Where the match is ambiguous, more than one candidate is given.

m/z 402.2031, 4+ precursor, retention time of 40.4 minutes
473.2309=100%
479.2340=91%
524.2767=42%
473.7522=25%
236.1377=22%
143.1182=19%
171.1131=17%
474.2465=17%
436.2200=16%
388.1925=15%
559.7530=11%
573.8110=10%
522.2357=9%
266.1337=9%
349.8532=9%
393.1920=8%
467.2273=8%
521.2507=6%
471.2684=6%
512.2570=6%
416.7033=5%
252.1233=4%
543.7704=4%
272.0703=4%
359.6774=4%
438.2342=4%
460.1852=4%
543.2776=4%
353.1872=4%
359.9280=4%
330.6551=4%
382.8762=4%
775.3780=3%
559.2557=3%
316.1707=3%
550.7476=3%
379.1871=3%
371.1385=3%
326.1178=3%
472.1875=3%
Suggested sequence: AVEC(cam)VTAQHGLQHR
Reliability: confident
Formula: C66H108N24O21S
Calculated mass: 1604.7842 Da
Precursor error: -0.5 ppm
Backbone bonds with an ion: 7 of 13
Order taken from the database: Q8-R14
Peak assignments:
- y7++, 438.23
- y8++ +A, 473.75
- y8+++, 316.17
- y9++ +T, 524.28
- y9+++, 349.85
- y10++ +V, 573.81
- y10+++, 382.88
- y11+++ +C(cam), 436.22
- y12+++ +E, 479.23
- y12++++, 359.68
- y13+++ +V, 512.26
- b2 +AV, 171.11
- b4 +EC(cam), 460.19
- b5 +V, 559.26
- a2, 143.12
- y12++++ 13C, 359.93

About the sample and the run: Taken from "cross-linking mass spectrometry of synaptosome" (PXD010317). The sample is from Mus musculus. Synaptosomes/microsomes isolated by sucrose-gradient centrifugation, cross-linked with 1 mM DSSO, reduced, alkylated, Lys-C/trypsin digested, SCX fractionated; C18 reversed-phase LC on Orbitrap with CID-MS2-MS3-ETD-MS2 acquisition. Recorded for this sample: run type: fraction series; strain: C57BL/6; material: hippocampus; extract: synaptosome fraction; treatment: DSSO cross-linking; fraction: SCX fraction 19. Digested with trypsin. Peptides were fragmented with CID and the spectra were recorded on LTQ Orbitrap Elite.